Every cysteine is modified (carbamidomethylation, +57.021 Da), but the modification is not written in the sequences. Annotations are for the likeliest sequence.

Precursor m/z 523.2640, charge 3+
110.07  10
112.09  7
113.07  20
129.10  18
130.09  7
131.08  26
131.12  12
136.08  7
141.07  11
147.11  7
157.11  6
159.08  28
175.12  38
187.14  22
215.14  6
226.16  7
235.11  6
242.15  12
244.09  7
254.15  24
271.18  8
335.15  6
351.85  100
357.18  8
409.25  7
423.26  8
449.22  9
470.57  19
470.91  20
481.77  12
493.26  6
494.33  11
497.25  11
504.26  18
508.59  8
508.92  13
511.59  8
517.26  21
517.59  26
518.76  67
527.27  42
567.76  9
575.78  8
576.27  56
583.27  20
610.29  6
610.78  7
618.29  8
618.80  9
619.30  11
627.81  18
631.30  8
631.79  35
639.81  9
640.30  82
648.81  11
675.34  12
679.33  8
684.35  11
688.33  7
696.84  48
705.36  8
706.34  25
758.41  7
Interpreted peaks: 175.12 [y1]; 335.15 [y2]; 583.27 [y4]; 527.27 [y8(2+)]; 648.81 [y10(2+)]; 705.36 [y11(2+)]; 470.57 [y11(3+)]; 504.26 [y12(3+)]; 159.08 [b2]; 493.26 [b9(2+)]; 157.11 [y1-H2O]; 518.76 [y8-NH3(2+)]; 575.78 [y9-H2O(2+)]; 576.27 [y9-NH3(2+)]; 639.81 [y10-H2O(2+)]; 640.30 [y10-NH3(2+)]; 696.84 [y11-NH3(2+)]; 141.07 [b2-H2O]; 254.15 [b3-H2O]; 688.33 [b12-H2O(2+)]; 131.08 [a2]; 517.26 [precursor-H2O(3+)]; 517.59 [precursor-NH3(3+)]; 187.14 [int. TL-CO]; 215.14 [int. TL]; 242.15 [int. LQ]; 244.09 [int. QD]; 357.18 [int. LQD]; 112.09 [imm. R-NH3]; 470.91 [y11(3+) 13C]
Candidates: {"GTLQDGTRRFTCR": "almost certain"}
Theoretical neutral mass: 1566.7685 Da
Precursor error: +1.1 ppm
Cleavages seen: 7 of 12
From protein: All-trans-retinol dehydrogenase [NAD(+)] ADH1B (ADH1B, P00325)

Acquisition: Source species: Homo sapiens. Sample conditions: clinical group: histologically normal; time: adult; material: gallbladder; extract: basic reversed-phase peptide fractionation; method: basic reversed-phase fractionation, LTQ Orbitrap Elite; fraction: 05. Proteolysis was carried out with trypsin. Method used for fragmentation: HCD.